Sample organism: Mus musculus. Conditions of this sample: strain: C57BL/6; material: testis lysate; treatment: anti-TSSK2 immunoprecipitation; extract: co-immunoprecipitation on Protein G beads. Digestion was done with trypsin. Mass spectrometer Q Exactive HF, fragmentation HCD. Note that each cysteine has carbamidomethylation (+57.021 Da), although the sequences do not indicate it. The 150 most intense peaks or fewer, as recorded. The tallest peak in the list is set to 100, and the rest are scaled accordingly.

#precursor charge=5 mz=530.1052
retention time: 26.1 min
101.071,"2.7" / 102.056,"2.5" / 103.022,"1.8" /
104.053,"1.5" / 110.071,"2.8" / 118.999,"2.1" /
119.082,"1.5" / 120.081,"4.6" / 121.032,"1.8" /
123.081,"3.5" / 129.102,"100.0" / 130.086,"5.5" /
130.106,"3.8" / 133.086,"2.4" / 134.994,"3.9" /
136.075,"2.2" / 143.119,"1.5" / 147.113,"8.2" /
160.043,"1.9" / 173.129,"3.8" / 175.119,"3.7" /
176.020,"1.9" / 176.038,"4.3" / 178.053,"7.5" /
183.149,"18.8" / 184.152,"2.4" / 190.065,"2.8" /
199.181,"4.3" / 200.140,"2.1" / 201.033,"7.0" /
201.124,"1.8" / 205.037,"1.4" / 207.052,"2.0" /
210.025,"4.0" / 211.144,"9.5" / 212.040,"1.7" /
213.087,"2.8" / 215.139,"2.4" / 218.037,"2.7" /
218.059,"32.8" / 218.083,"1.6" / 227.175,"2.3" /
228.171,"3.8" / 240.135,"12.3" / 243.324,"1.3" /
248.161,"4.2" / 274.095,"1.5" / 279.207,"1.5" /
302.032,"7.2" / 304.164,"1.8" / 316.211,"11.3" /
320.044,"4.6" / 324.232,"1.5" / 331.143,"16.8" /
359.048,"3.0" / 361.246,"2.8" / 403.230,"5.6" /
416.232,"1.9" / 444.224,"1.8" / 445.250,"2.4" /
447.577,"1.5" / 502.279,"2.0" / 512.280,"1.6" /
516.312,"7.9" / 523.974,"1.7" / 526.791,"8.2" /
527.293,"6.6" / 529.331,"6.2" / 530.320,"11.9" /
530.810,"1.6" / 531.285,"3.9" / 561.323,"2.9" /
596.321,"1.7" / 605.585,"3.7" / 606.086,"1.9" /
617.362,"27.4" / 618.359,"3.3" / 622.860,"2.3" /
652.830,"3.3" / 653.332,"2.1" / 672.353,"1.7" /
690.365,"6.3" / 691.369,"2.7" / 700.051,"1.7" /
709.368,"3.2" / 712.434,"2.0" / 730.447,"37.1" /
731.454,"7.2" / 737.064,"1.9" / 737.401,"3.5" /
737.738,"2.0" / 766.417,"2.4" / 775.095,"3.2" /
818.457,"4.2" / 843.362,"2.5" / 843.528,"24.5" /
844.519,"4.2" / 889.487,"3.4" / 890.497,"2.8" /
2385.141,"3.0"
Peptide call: VKPLLNSIRHEDELLAKEAELTK (confidence 0.90)
PTMs: none | Elemental formula: C117H200N32O37 | Mass error: +5.4 ppm | Explained intensity: 31% | From protein: Myosin-9 (Myh9, Q8VDD5) | Residues: 834-856 | Taxon: Mus musculus
Annotated peaks: {"129.102": "y_1-H2O", "211.144": "b_2-NH3", "147.113": "y_1", "690.365": "y_6", "130.086": "y_1-NH3", "818.457": "y_7", "248.161": "y_2", "228.171": "b_2", "130.106": "y_1-H2O iso1", "737.401": "y_19+++ iso1", "889.487": "y_8", "561.323": "y_5", "110.071": "imm H", "890.497": "y_8 iso1", "361.246": "y_3", "691.369": "y_6 iso1", "102.056": "imm E", "766.417": "b_13++", "445.250": "y_8++", "622.860": "y_11++", "737.738": "y_19+++ iso2", "737.064": "y_19+++", "672.353": "y_6-H2O"}